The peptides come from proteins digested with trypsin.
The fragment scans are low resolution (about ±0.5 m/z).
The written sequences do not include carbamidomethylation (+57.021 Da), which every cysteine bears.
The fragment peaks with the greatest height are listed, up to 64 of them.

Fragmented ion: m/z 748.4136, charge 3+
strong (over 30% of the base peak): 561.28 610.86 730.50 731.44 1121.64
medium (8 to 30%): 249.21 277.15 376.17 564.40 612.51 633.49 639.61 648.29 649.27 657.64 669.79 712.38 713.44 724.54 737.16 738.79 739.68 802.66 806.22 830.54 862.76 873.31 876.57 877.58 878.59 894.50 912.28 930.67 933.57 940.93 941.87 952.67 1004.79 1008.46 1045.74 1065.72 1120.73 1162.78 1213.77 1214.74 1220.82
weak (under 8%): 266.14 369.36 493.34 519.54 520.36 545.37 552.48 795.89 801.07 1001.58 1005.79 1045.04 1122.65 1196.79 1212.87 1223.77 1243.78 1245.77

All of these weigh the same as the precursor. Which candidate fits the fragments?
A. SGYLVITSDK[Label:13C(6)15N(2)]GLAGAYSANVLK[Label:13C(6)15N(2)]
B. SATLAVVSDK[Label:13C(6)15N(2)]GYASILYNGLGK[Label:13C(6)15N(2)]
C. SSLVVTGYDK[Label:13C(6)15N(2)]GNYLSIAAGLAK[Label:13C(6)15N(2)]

A = SGYLVITSDK[Label:13C(6)15N(2)]GLAGAYSANVLK[Label:13C(6)15N(2)]. In terms of matched b and y ions, the counts are 15 for A, 3 for B and 5 for C.

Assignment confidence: near certain
Assigned peaks: {"552.48": "y5", "639.61": "y6 +S", "1001.58": "y10", "806.22": "y16(2+)", "862.76": "y17(2+) +I", "912.28": "y18(2+) +V", "633.49": "b6", "657.64": "b13(2+)", "1045.04": "b21(2+)", "712.38": "y14(2+) or b15-H2O(2+)", "802.66": "y7 or b16(2+)", "873.31": "y8 or b18-H2O(2+)", "930.67": "y9 or b19-NH3(2+)"}